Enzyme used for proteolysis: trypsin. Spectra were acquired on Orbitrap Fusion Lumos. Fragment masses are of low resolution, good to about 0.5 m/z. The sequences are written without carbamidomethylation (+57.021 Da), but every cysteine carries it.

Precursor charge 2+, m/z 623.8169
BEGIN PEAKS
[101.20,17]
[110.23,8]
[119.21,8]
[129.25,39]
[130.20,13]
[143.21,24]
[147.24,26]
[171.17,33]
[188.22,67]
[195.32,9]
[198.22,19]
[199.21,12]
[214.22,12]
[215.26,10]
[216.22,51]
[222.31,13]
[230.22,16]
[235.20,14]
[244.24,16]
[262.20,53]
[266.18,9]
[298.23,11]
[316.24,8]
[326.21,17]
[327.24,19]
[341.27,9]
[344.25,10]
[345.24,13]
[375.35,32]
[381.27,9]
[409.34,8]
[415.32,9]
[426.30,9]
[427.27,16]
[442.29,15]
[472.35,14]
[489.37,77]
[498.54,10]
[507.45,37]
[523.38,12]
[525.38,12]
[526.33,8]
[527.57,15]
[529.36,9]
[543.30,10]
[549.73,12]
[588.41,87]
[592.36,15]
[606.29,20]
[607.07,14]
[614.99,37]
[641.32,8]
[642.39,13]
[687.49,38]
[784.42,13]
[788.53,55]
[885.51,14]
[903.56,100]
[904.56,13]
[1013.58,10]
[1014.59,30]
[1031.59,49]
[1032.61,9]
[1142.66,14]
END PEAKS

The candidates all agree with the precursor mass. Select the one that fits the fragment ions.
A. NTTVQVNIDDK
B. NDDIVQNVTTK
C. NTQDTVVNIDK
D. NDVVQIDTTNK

Candidate C, NTQDTVVNIDK.

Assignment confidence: confident, 99%
Peak labels:
y1-H2O: 129.25
y1: 147.24
a2: 188.22
b2-H2O: 198.22
b2: 216.22
y2-H2O: 244.24
y2: 262.20
a3: 316.24
b3-H2O: 326.21
b3-NH3: 327.24
b3: 344.25
y3: 375.35
b4-NH3: 442.29
y4-NH3: 472.35
y4: 489.37
b5-NH3: 543.30
y5: 588.41
precursor-H2O++: 614.99
b6-H2O: 641.32
b6-NH3: 642.39
y6: 687.49
y7: 788.53
y8-H2O: 885.51
y8: 903.56
y8 M+1: 904.56
y9-H2O: 1013.58
y9-NH3: 1014.59
y9: 1031.59
y9 M+1: 1032.61